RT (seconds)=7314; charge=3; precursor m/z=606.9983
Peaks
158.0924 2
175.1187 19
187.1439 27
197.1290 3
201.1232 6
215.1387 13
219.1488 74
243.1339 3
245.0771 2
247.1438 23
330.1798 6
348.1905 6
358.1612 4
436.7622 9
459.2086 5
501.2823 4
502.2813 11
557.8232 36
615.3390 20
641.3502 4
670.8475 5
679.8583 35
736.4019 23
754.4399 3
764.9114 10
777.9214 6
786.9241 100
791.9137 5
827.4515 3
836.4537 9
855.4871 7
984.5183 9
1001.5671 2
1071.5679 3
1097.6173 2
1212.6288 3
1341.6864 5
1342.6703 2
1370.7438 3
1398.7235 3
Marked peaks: y1 +R (175.12) | y4 +PVM (502.28) | y7++ +TLR (436.76) | y8++ +E (501.28) | y9++ +I (557.82) | y10++ +D (615.34) | y11++ +E (679.86) | y12++ +L (736.40) | y13++ +T (786.92) | y14++ +V (836.45) | b2 +FV (247.14) | b3 +T (348.19) | y1-NH3 (158.09) | y4-NH3++ (243.13) | y5-NH3 (641.35) | y6-NH3 (754.44) | y7-NH3 (855.49) | y9-NH3 (1097.62) | y10-NH3 (1212.63) | y11-NH3 (1341.69) | y11-H2O++ (670.85) | y13-H2O++ (777.92) | y14-H2O++ (827.45) | b3-H2O (330.18) | a2 (219.15) | internal TL-CO (187.14) | internal PV (197.13) | internal VT (201.12) | internal TL (215.14) | internal ED (245.08) | internal LED (358.16) | internal TLED (459.21)
Match: FVTLEDIETLRPVMR (very high, 99%)
Chemical formula: C81H135N21O24S
Calculated mass: 1817.9710 Da
Share of listed intensity explained: 93%
Bond coverage: 10 of 14
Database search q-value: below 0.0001
Protein match: tRNA uridine(34) hydroxylase (trhO, Q1LQD7)
Species: Cupriavidus metallidurans
Observed mass: 1817.973 Da

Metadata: Derived from Cupriavidus metallidurans CH34. Recorded for this sample: medium: Tris-buffered mineral salt medium with sodium gluconate. Enzyme: trypsin. Instrument: Orbitrap Exploris 480; fragmentation: HCD.